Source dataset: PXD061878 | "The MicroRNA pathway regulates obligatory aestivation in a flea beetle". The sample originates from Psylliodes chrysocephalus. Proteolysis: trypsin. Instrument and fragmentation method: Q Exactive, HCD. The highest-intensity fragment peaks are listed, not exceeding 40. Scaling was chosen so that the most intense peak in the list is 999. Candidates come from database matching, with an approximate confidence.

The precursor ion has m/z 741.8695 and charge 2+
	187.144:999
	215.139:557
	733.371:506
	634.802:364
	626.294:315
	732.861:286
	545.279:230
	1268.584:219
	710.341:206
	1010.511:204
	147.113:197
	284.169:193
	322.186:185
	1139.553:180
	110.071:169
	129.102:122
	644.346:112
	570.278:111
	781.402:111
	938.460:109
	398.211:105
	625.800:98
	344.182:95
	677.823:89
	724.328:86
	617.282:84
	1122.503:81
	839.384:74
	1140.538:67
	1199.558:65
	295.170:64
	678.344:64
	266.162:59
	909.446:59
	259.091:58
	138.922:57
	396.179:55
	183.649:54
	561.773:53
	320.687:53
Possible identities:
1. TLEETQHVFNHK	99%
Mods: none; Backbone bonds with an ion: 9 of 11; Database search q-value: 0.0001; From protein: Bleomycin hydrolase (PSYICH_LOCUS9097, A0A9P0CQS6); Residues the ladder does not order: T1-L2, T5-Q6
Peak annotations: imm H 110.07, y1-H2O 129.10, y1 147.11, a2 187.14, b2 215.14, int(EE) 259.09, y2-H2O 266.16, y2 284.17, b3 344.18, y3 398.21, y4 545.28, y9-NH3²⁺ 561.77, y9²⁺ 570.28, y10-H2O²⁺ 625.80, y10-NH3²⁺ 626.29, y10²⁺ 634.80, y5 644.35, precursor-H2O²⁺ 732.86, y6 781.40, b7 839.38, b8 938.46, y8 1010.51, y9 1139.55, b10 1199.56, y10 1268.58